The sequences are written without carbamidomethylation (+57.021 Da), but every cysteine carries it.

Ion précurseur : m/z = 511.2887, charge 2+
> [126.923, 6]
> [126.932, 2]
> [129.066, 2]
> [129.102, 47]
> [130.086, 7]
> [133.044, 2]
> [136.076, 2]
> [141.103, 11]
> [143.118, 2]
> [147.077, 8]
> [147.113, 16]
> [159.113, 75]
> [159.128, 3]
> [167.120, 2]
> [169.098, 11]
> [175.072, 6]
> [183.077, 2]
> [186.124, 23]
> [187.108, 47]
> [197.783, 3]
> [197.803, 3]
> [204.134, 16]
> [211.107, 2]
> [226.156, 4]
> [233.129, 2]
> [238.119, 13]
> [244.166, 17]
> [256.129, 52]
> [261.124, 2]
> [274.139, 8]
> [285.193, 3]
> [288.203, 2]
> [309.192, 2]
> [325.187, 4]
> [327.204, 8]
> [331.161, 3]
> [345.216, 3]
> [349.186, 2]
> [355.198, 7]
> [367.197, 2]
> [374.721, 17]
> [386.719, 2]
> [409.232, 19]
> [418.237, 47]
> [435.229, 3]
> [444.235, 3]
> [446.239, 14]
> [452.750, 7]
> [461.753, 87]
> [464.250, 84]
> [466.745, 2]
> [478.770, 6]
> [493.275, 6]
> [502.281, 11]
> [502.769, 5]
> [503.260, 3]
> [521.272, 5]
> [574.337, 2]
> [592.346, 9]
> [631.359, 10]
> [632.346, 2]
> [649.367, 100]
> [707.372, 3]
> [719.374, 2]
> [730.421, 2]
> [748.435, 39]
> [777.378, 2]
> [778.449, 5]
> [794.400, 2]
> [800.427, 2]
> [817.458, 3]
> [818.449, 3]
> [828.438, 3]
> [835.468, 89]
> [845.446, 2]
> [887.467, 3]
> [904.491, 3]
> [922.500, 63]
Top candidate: VSSVGKPYGK
Assignment confidence: 0.99
Elemental formula: C46H76N12O14 | Precursor error: +2.4 ppm | Bonds covered: 9 of 9 | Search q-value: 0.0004 | Observed mass: 1020.563 Da | Specificity: one end was not made by the enzyme | Residues whose order the peaks leave open: none
Identified fragments: y1 at 147.11, y2 at 204.13, y3 at 367.20, y4 at 464.25, y5 at 592.35, y6 at 649.37, y6²⁺ at 325.19, y7 at 748.44, y7²⁺ at 374.72, y8 at 835.47, y8²⁺ at 418.24, y9 at 922.50, y9²⁺ at 461.75, b2 at 187.11, b3 at 274.14, y1-H2O at 129.10, y1-NH3 at 130.09, y2-H2O at 186.12, y3-H2O at 349.19, y4-H2O at 446.24, y6-NH3 at 632.35, y8-H2O at 817.46, y8-H2O²⁺ at 409.23, y9-H2O at 904.49, y9-H2O²⁺ at 452.75, b2-H2O at 169.10, b3-H2O at 256.13, b4-H2O at 355.20, b8-H2O at 800.43, a2 at 159.11, parent-H2O²⁺ at 502.28, parent-NH3²⁺ at 502.77, internal-SS-CO at 147.08, internal-SS at 175.07, internal-KP at 226.16, internal-PY-CO at 233.13, internal-PY at 261.12, internal-VGK at 285.19, internal-SSVG at 331.16, Y immonium at 136.08

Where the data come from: The peptides result from digestion with trypsin. Acquired with HCD fragmentation.